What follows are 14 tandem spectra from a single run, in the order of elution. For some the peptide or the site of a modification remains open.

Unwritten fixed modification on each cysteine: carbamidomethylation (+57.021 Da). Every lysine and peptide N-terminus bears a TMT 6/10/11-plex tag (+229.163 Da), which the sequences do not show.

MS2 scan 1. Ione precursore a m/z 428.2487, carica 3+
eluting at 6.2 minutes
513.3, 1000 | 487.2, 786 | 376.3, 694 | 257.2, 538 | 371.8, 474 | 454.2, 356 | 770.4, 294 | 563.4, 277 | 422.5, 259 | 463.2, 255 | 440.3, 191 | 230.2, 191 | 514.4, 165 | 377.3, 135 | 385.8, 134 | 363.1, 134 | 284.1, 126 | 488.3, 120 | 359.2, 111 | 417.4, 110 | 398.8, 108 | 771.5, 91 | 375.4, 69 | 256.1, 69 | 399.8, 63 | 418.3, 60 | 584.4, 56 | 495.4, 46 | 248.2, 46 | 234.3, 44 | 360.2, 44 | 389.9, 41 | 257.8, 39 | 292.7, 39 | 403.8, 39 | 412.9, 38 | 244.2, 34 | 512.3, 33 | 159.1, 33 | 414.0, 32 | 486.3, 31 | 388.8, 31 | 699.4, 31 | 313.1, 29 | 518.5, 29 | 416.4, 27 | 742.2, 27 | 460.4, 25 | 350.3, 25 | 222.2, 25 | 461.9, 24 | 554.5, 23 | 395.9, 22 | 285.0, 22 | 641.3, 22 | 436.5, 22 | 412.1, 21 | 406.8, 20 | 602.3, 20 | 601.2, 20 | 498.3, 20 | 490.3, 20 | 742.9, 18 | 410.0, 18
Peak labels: imm(W) 159.1, y6++ or b5++ 398.8, parent-H2O+++ 422.5, y3 or b2 487.2
Peptide call: AWPDPRRR (prob. 55%) or something else (prob. 45%)

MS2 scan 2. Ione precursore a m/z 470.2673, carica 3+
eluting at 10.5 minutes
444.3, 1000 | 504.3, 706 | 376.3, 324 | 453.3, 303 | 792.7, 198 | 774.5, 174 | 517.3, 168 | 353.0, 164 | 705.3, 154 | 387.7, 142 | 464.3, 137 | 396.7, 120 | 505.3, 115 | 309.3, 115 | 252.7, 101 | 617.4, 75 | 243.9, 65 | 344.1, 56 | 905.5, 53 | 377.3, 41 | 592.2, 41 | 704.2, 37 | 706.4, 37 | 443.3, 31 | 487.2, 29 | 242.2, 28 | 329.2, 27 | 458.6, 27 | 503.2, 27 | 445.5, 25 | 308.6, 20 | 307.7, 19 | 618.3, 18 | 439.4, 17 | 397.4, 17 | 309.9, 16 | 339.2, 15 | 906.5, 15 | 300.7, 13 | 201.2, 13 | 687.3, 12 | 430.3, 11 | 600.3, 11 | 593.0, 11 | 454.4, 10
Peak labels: y2++ 252.7, y3++ 309.3, y4++ or b4++ 353.0, y1 376.3, y1 isotope 377.3, b5-H2O++ 387.7, b5++ 396.7, b6-H2O++ 444.3, b6++ 453.3, parent-H2O+++ 464.3, y2-NH3 487.2, y2 504.3, y2 isotope 505.3, b7++ 517.3, b3 592.2, b3 isotope 593.0, y3 617.4, y3 isotope 618.3, b4 705.3, b4 isotope 706.4, b6 905.5, b6 isotope 906.5
Peptide call: DSCISLQK (prob. 99%)
Calculated mass: 1407.7797 Da
Mass error: +0.2 ppm
From protein: Calcium-binding and coiled-coil domain-containing protein 2 (CALCOCO2, Q13137)

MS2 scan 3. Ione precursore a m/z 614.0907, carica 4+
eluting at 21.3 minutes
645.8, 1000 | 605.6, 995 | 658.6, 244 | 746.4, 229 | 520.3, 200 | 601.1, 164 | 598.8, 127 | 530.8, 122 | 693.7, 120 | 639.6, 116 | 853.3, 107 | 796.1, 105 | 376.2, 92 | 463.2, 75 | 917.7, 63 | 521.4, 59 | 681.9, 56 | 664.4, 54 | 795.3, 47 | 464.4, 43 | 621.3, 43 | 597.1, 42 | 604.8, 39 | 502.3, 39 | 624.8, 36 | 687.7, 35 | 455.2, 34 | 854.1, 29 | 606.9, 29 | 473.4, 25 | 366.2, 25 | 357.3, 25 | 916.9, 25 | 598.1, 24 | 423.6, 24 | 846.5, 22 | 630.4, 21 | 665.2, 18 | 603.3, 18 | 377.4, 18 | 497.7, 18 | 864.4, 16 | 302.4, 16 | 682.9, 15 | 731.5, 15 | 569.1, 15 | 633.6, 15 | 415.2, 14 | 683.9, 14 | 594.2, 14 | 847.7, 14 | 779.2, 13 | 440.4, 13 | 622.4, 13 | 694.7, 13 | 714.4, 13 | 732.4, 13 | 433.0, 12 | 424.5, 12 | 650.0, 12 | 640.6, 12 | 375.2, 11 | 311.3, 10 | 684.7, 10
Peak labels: y1 376.2, y1 isotope 377.4, y2 463.2, y3-H2O 502.3, y3 520.3, y3 isotope 521.4, y4 621.3, y4 isotope 622.4, b10++ 681.9, b4-H2O or b11++ 746.4, y6-H2O 846.5, y6-H2O isotope 847.7, b13++ 853.3, b14++ 916.9
Peptide call: RQSYDISIVAQVDQTGSK (prob. 99%)
Calculated mass: 2452.3327 Da
Mass error: +0.4 ppm
From protein: Histone-arginine methyltransferase CARM1 (CARM1, Q86X55)

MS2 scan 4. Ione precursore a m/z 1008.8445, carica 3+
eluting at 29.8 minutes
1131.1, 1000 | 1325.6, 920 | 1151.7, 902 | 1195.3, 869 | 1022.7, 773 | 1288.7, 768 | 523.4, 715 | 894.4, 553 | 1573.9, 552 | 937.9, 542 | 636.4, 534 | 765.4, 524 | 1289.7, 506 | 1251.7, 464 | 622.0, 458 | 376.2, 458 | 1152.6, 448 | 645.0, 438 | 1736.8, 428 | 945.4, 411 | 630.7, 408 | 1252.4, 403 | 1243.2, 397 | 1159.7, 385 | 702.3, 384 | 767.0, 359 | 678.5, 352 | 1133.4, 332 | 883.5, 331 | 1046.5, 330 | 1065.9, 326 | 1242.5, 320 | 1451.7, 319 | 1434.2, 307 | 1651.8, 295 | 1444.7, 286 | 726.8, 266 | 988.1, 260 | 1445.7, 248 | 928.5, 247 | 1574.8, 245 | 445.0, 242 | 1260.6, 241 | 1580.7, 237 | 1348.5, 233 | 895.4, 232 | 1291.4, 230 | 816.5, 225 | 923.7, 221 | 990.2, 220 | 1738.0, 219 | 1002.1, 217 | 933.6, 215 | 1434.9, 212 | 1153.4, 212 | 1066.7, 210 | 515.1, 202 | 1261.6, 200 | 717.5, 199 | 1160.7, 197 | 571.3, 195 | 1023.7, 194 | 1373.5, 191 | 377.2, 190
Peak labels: y1 376.2, b2 445.0, y2 523.4, y3 636.4, y8++ 645.0, b11-H2O++ 678.5, b5 702.3, y4 765.4, b6 816.5, y5 894.4, y5 isotope 895.4, b15-H2O++ or b7-NH3 928.5, y13++ 933.6, b15++ 937.9, b7 945.4, y14++ 990.2, b16++ 1002.1, y6 1022.7, y6 isotope 1023.7, b8 1046.5, b17++ 1065.9, y7 1151.7, y7 isotope 1152.6, b9 1159.7, b9 isotope 1160.7, b19++ 1195.3, b10-H2O or b20-H2O++ 1242.5, b20++ 1251.7, b10 1260.6, b10 isotope 1261.6, y8 1288.7, y8 isotope 1289.7, b21++ 1325.6, b11 1373.5, b12 1444.7, b12 isotope 1445.7, y9 1451.7, b13 1573.9, b13 isotope 1574.8, y10 1580.7, y11 1651.8, b14 1736.8
Peptide call: TNGAENETLTLAEYHEQEEIFK (prob. 99%)
Calculated mass: 3023.5130 Da
Mass error: -0.4 ppm

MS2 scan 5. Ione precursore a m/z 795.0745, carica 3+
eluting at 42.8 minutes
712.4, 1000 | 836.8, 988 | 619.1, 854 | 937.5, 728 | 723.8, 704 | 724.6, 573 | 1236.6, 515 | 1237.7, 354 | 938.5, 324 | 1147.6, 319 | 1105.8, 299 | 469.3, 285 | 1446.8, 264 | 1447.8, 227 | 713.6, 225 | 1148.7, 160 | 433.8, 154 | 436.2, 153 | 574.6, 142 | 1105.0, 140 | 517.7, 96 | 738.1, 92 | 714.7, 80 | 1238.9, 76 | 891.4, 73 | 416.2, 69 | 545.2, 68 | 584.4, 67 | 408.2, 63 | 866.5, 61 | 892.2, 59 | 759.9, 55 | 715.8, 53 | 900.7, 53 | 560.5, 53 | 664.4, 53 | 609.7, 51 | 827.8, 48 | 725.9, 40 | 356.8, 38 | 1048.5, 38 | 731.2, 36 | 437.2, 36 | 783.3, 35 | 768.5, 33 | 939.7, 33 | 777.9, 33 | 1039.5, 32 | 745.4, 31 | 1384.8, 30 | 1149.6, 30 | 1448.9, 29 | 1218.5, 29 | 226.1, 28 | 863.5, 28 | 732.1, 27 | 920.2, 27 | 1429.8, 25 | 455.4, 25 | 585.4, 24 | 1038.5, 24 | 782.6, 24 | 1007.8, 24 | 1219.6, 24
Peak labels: b7++ 433.8, b8++ 469.3, b9++ 517.7, y4 545.2, b10++ 574.6, b4 584.4, b4 isotope 585.4, y9++ 619.1, b12-H2O++ 664.4, b5 712.4, b5 isotope 713.6, y11++ 723.8, b13-H2O++ 738.1, y14++ 836.8, b7 866.5, y6 891.4, y15++ 900.7, b8 937.5, b8 isotope 938.5, y7 1038.5, b17-H2O++ 1039.5, b17++ 1048.5, b18++ 1105.0, b10 1147.6, b10 isotope 1148.7, y9 1236.6, y9 isotope 1237.7, y11 1446.8, y11 isotope 1447.8
Peptide call: EGPAQPGAPLPTFCWEQIR (prob. 99%)
Calculated mass: 2382.1993 Da
Mass error: +1.0 ppm
From protein: Fatty acid desaturase 3 (FADS3, Q9Y5Q0)

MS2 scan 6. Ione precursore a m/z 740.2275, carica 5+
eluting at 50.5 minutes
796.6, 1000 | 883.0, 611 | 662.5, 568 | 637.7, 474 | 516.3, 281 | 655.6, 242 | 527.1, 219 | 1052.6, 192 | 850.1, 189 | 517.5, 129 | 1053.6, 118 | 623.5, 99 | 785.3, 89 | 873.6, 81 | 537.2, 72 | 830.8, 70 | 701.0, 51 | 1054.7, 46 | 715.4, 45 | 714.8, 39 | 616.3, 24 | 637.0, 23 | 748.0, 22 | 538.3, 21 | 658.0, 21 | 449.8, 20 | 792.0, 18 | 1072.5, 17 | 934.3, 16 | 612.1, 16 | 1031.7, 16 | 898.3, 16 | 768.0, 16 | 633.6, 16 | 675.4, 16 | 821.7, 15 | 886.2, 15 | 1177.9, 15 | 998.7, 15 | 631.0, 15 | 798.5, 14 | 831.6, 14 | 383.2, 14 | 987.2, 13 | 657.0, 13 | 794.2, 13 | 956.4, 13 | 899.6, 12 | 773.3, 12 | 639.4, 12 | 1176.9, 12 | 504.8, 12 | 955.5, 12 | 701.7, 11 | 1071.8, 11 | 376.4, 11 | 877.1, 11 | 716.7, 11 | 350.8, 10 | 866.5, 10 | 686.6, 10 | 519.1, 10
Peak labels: y4 516.3, y4 isotope 517.5, y10++ 527.1, b15+++ or b8-H2O++ 785.3, b16+++ 830.8, b18+++ 883.0, y10 1052.6, y10 isotope 1053.6
Peptide call: LKPGFEVKPSELEPLHGVPGPGLDPFPR (prob. 90%)
Calculated mass: 3696.1012 Da
Mass error: -0.0 ppm
From protein: Atrophin-1 (ATN1, P54259)

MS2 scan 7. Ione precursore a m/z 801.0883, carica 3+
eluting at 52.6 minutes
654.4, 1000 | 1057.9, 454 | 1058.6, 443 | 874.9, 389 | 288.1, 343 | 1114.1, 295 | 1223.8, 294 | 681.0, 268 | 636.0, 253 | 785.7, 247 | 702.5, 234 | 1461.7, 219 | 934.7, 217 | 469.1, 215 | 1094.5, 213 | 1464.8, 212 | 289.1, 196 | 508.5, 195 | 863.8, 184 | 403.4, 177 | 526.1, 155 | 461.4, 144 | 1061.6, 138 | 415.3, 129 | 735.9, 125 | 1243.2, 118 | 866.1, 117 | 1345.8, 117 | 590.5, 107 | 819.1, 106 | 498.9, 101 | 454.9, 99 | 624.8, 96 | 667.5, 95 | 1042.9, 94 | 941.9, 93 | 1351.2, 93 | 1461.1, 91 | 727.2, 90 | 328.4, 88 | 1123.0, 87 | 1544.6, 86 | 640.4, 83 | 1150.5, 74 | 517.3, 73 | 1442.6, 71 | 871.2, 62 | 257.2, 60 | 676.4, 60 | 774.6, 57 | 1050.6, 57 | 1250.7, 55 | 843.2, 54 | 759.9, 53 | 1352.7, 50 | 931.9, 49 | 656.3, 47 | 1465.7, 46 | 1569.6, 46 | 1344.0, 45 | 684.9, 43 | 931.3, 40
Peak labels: y2 288.1, y3 403.4, b3 517.3, b7++ 526.1, b9++ or b4 654.4, y10-H2O++ 667.5, y10++ 676.4, y5 702.5, b10-H2O++ 727.2, b10++ 735.9, y13++ 874.9, b13-H2O++ or y14-NH3++ 934.7, b7 1050.6, b15++ 1057.9, y8 1094.5, b16++ 1114.1, y9 1223.8, y11 1464.8, y11 isotope 1465.7
Peptide call: SLSHPWLQEYQTWLDLR (prob. 99%)
Calculated mass: 2400.2429 Da
Mass error: +0.1 ppm
From protein: Serine/threonine-protein kinase D2 (PRKD2, Q9BZL6)

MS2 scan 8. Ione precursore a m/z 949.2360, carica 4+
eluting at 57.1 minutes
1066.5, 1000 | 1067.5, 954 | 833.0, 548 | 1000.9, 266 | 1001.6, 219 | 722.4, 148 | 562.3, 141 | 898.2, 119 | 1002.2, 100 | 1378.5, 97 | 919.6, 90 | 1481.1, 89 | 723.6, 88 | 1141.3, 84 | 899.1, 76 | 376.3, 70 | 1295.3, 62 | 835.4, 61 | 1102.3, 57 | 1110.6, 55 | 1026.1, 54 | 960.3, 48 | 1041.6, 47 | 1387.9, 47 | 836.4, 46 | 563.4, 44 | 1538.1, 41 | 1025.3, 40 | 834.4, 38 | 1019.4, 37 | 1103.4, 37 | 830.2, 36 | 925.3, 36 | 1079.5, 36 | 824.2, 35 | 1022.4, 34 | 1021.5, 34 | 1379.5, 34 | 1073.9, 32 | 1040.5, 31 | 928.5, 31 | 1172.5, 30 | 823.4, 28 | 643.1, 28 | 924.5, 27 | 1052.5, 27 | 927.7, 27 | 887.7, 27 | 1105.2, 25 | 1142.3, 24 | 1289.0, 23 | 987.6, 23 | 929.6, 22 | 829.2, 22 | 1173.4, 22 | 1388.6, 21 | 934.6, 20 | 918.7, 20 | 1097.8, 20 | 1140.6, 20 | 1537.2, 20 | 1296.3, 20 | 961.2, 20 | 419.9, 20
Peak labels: y1 376.3, y2 562.3, y2 isotope 563.4, y3 722.4, y4 835.4, b15++ 887.7, y13++ 898.2, b7 927.7, b17++ 1000.9, y15-H2O++ 1002.2, y6 1021.5, b8 1040.5, b18++ 1066.5, y16++ 1079.5, b24-H2O++ 1378.5
Peptide call: EIIPSSALPNGTVQHILMPDDEGEGELCWK (prob. 90%)
Calculated mass: 3792.9108 Da
Mass error: +1.1 ppm
From protein: F-box only protein 30 (FBXO30, Q8TB52)

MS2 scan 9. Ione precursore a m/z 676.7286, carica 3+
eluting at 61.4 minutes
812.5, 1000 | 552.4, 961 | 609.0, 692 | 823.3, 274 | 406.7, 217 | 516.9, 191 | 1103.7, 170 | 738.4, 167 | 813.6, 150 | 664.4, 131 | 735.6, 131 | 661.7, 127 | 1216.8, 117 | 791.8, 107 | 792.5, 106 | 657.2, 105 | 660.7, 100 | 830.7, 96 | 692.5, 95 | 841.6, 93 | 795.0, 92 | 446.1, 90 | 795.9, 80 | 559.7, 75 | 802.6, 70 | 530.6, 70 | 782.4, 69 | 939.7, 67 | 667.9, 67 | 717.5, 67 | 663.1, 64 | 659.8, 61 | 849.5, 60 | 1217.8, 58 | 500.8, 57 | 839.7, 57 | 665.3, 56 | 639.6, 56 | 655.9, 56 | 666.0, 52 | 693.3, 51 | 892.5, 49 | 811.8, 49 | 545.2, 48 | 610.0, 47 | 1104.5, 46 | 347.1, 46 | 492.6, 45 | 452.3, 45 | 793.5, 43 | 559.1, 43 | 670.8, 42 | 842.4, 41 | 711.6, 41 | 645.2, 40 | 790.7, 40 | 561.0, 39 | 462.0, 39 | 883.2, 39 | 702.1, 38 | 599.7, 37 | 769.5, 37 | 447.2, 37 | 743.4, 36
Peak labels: y8++ 406.7, y4 446.1, y4 isotope 447.2, b7++ 516.9, b8++ 552.4, b9++ 609.0, b10++ 657.2, b4 717.5, b12++ 735.6, b13++ 791.8, y8 812.5, y8 isotope 813.6, b14++ 841.6, b8 1103.7, b8 isotope 1104.5, b9 1216.8, b9 isotope 1217.8
Peptide call: INLFGEEALPGVLVTAR (prob. 90%)
Calculated mass: 2027.1618 Da
Mass error: +1.1 ppm
From protein: G-protein coupled receptor 161 (GPR161, Q8N6U8)

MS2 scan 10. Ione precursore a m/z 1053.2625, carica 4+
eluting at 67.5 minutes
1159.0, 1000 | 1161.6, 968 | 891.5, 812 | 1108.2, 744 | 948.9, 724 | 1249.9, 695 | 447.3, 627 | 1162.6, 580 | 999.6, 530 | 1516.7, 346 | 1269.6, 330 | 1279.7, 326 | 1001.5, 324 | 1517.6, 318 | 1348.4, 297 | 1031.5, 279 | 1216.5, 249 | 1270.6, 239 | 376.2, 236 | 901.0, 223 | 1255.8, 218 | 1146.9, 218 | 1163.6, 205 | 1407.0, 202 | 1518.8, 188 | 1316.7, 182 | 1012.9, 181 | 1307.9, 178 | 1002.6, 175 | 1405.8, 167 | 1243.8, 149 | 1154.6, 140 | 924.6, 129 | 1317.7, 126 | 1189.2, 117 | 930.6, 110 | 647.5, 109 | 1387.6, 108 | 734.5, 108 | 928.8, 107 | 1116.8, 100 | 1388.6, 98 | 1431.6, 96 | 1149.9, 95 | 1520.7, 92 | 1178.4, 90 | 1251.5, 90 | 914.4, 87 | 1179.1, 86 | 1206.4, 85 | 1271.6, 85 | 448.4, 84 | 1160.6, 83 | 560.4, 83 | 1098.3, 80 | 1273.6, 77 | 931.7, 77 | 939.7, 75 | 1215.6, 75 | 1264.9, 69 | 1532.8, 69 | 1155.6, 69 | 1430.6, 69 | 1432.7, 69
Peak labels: y1 376.2, y2 447.3, y2 isotope 448.4, y3 560.4, y4 647.5, y5 734.5, y14++ 891.5, b5 930.6, b5 isotope 931.7, b6 1001.5, b6 isotope 1002.6, y18++ 1098.3, b7 1161.6, b7 isotope 1162.6, y19++ 1178.4, b18++ 1215.6, b20++ 1307.9, b9 1387.6, b9 isotope 1388.6, b22-H2O++ 1405.8, b10 1516.7, b10 isotope 1517.6
Peptide call: WYTSYACPEEPLECVVTDPSTLEQYDLSSLAK (prob. 90%)
Calculated mass: 4209.0216 Da
Mass error: -0.2 ppm
From protein: Cation-independent mannose-6-phosphate receptor (IGF2R, P11717)

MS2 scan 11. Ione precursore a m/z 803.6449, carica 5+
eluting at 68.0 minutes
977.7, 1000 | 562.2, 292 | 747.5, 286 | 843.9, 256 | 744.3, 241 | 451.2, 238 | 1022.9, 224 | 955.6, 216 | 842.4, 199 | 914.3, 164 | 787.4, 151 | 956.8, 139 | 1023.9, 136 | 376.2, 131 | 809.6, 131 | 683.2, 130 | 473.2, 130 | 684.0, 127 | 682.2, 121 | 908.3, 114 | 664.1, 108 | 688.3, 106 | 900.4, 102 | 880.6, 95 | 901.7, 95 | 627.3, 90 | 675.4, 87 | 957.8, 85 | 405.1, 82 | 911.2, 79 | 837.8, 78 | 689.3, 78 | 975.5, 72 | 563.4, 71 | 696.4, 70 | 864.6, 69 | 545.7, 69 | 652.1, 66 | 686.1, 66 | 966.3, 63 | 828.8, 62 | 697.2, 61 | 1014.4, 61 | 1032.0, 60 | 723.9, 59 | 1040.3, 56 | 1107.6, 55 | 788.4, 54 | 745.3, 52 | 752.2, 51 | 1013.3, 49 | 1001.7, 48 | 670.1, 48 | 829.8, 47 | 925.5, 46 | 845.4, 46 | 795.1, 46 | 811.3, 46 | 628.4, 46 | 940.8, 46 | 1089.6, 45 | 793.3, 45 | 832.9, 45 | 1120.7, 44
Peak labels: y1 376.2, y2 562.2, y2 isotope 563.4, b4 627.3, b4 isotope 628.4, y9++ 664.1, y3 675.4, b5-H2O 696.4, b6-H2O 809.6, y5 900.4, b7 955.6, b7 isotope 956.8
Peptide call: QGLVSLQPNQASGPLQTLPQAAVCPTDLPQLWK (prob. 90%)
Calculated mass: 4013.1814 Da
Mass error: +1.7 ppm
From protein: Forkhead box protein P4 (FOXP4, Q8IVH2)

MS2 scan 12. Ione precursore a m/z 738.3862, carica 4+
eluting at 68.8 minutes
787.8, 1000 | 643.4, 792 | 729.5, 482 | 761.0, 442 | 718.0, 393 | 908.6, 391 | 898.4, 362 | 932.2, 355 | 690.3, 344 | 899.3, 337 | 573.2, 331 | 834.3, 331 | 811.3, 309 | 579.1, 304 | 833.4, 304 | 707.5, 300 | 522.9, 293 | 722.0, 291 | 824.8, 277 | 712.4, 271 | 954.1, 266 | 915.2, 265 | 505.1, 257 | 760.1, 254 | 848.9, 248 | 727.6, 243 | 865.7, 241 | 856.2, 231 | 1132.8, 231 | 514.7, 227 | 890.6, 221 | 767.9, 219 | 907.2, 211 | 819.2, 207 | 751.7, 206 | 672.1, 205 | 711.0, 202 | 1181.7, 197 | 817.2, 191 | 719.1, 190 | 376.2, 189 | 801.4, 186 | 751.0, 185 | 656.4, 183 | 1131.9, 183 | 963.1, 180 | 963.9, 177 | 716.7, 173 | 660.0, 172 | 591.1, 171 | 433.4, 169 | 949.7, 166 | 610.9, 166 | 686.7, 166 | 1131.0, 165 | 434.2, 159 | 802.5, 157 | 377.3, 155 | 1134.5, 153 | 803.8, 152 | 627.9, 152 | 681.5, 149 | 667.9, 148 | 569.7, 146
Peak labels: y1 376.2, y2 433.4, b4 573.2, y5 690.3, y11++ or b11++ 716.7, y12++ 760.1, b6 or y6-NH3 801.4, y13++ 833.4, y14++ 898.4, b18++ 1131.0
Peptide call: DGNGEVLLEEFSEYIHAQVASGK (prob. 90%)
Calculated mass: 2949.5126 Da
Mass error: +1.1 ppm

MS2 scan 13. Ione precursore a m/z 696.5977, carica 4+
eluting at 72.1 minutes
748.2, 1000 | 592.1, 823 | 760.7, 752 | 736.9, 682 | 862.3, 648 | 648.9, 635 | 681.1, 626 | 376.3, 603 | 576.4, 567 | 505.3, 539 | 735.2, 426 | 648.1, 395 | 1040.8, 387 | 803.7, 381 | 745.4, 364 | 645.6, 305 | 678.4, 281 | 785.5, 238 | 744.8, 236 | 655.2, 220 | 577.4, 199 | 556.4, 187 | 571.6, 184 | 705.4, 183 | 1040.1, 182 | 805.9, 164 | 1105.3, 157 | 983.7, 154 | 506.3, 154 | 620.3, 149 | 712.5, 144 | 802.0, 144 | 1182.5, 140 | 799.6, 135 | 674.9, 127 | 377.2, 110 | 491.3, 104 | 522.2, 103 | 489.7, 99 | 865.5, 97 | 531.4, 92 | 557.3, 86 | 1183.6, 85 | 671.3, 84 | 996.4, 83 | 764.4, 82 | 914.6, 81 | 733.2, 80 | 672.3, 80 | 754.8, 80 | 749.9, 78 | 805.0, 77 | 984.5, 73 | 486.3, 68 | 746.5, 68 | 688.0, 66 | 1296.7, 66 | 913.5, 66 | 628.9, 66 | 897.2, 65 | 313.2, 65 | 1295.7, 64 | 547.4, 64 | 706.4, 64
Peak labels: y1 376.3, y1 isotope 377.2, y2 505.3, y7++ 531.4, b7++ 556.4, y3 576.4, y3 isotope 577.4, y9++ 645.6, y10++ 681.1, y4 705.4, y4 isotope 706.4, b10++ 712.5, y11++ 744.8, b11++ 748.2, b4 764.4, b12++ 805.9, b13++ 862.3, b5 865.5, b15++ 983.7, b6 996.4, b16++ 1040.1, b8 1182.5, b8 isotope 1183.6, b9 1295.7
Peptide call: EFEETMDALQADIDQLEAEK (prob. 99%)
Calculated mass: 2782.3625 Da
Mass error: -0.3 ppm
From protein: Dynactin subunit 1 (DCTN1, Q14203)

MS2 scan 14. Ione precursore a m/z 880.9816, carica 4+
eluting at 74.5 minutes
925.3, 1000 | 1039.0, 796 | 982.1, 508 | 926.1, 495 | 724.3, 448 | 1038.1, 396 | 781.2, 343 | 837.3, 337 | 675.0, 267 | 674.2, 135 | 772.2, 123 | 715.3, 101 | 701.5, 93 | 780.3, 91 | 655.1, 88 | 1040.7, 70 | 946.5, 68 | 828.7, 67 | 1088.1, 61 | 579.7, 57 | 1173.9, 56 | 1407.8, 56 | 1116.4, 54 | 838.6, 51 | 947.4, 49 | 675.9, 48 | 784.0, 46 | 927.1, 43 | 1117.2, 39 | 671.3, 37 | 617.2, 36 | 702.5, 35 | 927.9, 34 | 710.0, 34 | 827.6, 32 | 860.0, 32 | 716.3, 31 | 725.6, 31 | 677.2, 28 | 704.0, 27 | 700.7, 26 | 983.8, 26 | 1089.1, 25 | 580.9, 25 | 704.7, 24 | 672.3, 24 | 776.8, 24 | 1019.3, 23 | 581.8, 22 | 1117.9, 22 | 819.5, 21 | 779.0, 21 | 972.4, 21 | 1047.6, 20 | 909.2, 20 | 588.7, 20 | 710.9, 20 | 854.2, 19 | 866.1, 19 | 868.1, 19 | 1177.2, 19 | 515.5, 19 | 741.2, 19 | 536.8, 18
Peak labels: y18+++ 655.1, b4 671.3, b10++ 674.2, b12++ 780.3, b13++ 837.3, y17++ 925.3, b6 946.5, b6 isotope 947.4, y19++ 1038.1, b7 1047.6, y21++ 1116.4
Peptide call: AIEQFQTENGVLLPSLQSALPFLDLHGTPR (prob. 90%)
Calculated mass: 3519.8929 Da
Mass error: +1.3 ppm
From protein: Negative elongation factor B (NELFB, Q8WX92)

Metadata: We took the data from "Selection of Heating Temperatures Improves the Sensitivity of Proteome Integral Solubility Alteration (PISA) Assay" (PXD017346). Species: Homo sapiens. The study evaluates how the choice of heating temperatures affects the sensitivity of the proteome integral solubility alteration (PISA) thermal shift assay. Human cell line lysate was treated with a ligand (here 10 mM NAD) or control, heated at selected temperatures (52 and 54 °C), and the soluble fractions were compared by TMT-based quantitative proteomics. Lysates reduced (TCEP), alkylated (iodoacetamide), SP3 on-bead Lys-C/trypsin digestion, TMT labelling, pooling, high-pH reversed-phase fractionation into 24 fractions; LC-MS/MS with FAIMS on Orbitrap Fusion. Experimental condition: material: cell line lysate. Protein cleavage by trypsin. Instrument: Orbitrap Fusion; fragmentation: CID. MS2 resolution: low (0.5 m/z tolerance).